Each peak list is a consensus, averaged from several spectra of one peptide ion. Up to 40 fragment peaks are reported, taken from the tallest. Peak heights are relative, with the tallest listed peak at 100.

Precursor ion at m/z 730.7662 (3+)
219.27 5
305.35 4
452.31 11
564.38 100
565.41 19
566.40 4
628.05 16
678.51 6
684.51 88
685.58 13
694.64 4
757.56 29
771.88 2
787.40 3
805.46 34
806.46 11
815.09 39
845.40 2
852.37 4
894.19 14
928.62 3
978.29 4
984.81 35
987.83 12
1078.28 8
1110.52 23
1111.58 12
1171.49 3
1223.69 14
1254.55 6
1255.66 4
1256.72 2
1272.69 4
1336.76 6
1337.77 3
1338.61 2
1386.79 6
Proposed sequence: [iTRAQ8plex]-VPEPTVDETIQILK[iTRAQ8plex] (0.90)
Modified residues: an iTRAQ 8-plex tag on the N-terminus and an iTRAQ 8-plex tag on K14; Molecular formula: C85[13C]14H168N22[15N]2O30; Theoretical neutral mass: 2189.2769 Da; Intensity explained: 60%; Stretches of unproven order: P2-E8, L13-K14
What each peak is: y2 = 564.38; y2 13C = 565.41; b9-H2O^2 = 628.05; b10-H2O^2 = 684.51; b11^2 = 757.56; y4-H2O = 787.40; y4 = 805.46; y4 13C = 806.46; y13^2 = 894.19; b8 = 1171.49; b9-H2O = 1254.55; b9-H2O 13C = 1255.66; b9 = 1272.69

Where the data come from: The sample originates from Arabidopsis thaliana. Peptides were fragmented with CID. MS2 resolution: low (0.5 m/z tolerance).